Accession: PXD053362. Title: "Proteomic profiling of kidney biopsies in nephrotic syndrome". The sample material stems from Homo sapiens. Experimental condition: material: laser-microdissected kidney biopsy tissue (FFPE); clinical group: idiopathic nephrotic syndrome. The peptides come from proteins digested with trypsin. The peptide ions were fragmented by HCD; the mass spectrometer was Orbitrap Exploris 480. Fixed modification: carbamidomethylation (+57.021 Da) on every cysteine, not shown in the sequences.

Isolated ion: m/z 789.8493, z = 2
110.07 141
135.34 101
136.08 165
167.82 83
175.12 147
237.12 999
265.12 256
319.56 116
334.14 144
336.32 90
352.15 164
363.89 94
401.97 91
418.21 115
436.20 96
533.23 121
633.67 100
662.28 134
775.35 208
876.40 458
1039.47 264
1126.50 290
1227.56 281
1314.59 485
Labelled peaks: 136.08 is immonium Y, 175.12 is y(1), 237.12 is a(2), 265.12 is b(2), 334.14 is b(3)-H2O, 352.15 is b(3), 418.21 is y(3), 533.23 is y(4), 662.28 is y(5), 775.35 is y(6), 876.40 is y(7), 1039.47 is y(8), 1126.50 is y(9), 1227.56 is y(10), 1314.59 is y(11)
Sequences that fit:
  TYSTSYTLEDQDR [0.99]
Formula: C66H99N17O28; Calculated mass: 1577.6845 Da; Intensity explained: 82%; Backbone bonds with an ion: 10 of 12; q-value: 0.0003; Neutral mass: 1577.684 Da